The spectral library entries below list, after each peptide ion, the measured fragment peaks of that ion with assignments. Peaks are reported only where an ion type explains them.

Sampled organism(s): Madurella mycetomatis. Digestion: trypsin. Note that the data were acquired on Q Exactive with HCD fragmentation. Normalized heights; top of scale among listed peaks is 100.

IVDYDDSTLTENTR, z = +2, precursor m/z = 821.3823
158.092;5 [y1-NH3+]
175.119;18 [y1+]
185.165;100 [a2+]
187.107;5 [internal VD-CO]
203.067;5 [internal DS]
213.160;32 [b2+]
215.102;4 [internal VD]
251.102;52 [internal DY-CO]
276.167;10 [y2+]
279.097;23 [internal DY]
318.094;4 [internal DDS]
328.186;42 [b3+]
373.184;10 [y3-NH3+]
390.209;35 [y3+]
394.125;21 [internal DYD]
493.193;6 [internal VDYD]
509.149;11 [internal DYDD]
519.251;24 [y4+]
603.275;7 [y5-NH3+]
620.300;58 [y5+]
716.353;5 [y6-NH3+]
733.380;34 [y6+]
816.416;5 [y7-H2O+]
834.428;36 [y7+]
921.463;98 [y8+]
1018.481;6 [y9-H2O+]
1036.491;71 [y9+]
1133.510;8 [y10-H2O+]
1134.504;11 [y10-H2O+ isotope]
1151.519;58 [y10+]
1314.580;45 [y11+]
1429.608;94 [y12+]
1528.678;9 [y13+]
Match confidence: 0.99